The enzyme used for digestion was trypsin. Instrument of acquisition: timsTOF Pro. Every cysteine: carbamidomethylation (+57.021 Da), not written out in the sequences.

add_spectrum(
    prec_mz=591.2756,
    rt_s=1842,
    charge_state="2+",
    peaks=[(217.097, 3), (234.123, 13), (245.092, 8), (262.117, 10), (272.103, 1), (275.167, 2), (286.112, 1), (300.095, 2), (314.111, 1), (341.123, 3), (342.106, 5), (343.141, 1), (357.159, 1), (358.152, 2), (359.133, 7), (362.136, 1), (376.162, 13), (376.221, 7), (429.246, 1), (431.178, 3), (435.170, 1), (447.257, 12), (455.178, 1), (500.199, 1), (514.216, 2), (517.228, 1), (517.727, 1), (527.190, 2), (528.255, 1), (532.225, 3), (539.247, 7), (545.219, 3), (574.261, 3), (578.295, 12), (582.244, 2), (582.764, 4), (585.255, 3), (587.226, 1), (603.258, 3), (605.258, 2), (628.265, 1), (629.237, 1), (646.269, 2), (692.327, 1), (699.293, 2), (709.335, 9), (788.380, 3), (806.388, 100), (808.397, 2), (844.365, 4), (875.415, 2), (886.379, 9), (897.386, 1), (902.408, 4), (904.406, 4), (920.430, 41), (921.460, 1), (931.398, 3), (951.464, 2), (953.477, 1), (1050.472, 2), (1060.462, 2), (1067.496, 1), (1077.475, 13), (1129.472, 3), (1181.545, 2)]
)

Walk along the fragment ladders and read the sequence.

For precursor m/z 591.2756 and charge 2+: neutral mass 1180.537 Da.

y fragments, read from the C-terminus, starting with one water and one proton (19.018):
y? 275.167: +256.149 = a gap that fits K + Q (order open)
y? 376.221: +101.054 = T
y? 447.257: +71.036 = A
y? 578.295: +131.038 = M
y? 709.335: +131.040 = M
y? 806.388: +97.053 = P
y? 920.430: +114.042 = N
y? 1067.496: +147.066 = F
The gap from the last y ion to the whole peptide (MH+) is 114.05, which corresponds to N

Take a proton (1.007) as the start and read the b series from the N-terminus:
b2 262.117: +261.110 = a gap that fits F + N (order open)
b3 376.162: +114.045 = N

These steps get as far as NFNPMMAT[256.149 Da], leaving the gaps open.

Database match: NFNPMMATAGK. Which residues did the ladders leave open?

Gap 256.149 -> AGK (256.154)
Peptide mass: 1180.537 Da (calculated).

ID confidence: very strong, 99%
Fragment annotation: 275.167 = y3 +AGK, 376.221 = y4 +T, 447.257 = y5 +A, 578.295 = y6 +M, 709.335 = y7 +M, 806.388 = y8 +P, 920.430 = y9 +N, 1067.496 = y10 +F, 262.117 = b2 +NF, 376.162 = b3 +N, 429.246 = y5-18, 788.380 = y8-18, 902.408 = y9-18, 1050.472 = y10-17, 245.092 = b2-17, 358.152 = b3-18, 359.133 = b3-17, 587.226 = b5-17, 234.123 = a2, 582.764 = prec-17^2, 1181.545 = prec, 343.141 = internal NPM, 431.178 = internal PMMA, 435.170 = internal MMAT, 532.225 = internal PMMAT, 603.258 = internal PMMATA